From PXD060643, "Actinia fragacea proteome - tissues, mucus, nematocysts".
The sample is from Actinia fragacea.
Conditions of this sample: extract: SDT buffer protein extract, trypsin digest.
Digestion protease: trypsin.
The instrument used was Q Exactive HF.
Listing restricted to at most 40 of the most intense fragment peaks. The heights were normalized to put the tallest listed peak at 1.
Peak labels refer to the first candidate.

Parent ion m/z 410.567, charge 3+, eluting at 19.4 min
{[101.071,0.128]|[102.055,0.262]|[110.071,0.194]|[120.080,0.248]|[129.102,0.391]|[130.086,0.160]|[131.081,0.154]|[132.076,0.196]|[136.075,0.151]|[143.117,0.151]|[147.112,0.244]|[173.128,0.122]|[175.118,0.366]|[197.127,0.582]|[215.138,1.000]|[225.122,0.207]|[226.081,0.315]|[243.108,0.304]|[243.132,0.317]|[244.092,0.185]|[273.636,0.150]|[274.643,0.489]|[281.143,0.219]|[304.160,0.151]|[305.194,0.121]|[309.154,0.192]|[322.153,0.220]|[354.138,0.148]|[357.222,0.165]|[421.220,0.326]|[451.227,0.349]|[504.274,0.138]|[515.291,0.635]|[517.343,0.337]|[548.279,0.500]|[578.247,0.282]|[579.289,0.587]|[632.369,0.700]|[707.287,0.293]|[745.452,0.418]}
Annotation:
147.11,y1+ +K
517.34,y4+ +TLR
632.37,y5+ +D
745.45,y6+ +I
243.13,b2+ +LE
129.10,y1-H2O+
130.09,y1-NH3+
225.12,b2-H2O+
215.14,a2+
101.07,immonium Q
102.06,immonium E
Match: LENQIDTLRK (almost certain, 99%)
Modifications: none | Formula: C52H92N16O18 | Bond coverage: 5 of 9 | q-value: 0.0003 | Protein: Major antigen-like (LOC116302485, A0A6P8ILG1) | Residues: 953-962 | Order not fixed by the main ion series: L1-E2, N3-Q4, T7-R9